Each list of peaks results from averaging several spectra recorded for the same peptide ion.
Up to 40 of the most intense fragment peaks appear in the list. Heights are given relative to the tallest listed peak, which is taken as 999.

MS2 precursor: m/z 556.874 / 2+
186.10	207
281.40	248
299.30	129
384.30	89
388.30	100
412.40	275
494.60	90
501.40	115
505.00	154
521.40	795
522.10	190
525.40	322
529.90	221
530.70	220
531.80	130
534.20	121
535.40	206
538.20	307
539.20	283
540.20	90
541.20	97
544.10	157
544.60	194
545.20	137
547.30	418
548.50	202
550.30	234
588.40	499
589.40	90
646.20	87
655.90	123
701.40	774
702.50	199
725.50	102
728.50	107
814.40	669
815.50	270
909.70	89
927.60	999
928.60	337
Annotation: 186.10: b2 | 299.30: b3 | 384.30: a4 | 388.30: y4 | 412.40: b4 | 501.40: y5 | 525.40: b5 | 588.40: y6 | 589.40: y6 isotope | 701.40: y7 | 702.50: y7 isotope | 725.50: b7 | 814.40: y8 | 815.50: y8 isotope | 927.60: y9 | 928.60: y9 isotope
Best candidate: GKLILSILAGK 0.99
Chemical formula: C52H97N13O13
Share of listed intensity explained: 51%

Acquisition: The sample comes from Schizosaccharomyces pombe. Fragmentation: CID. The fragment scans are low resolution (about ±0.5 m/z).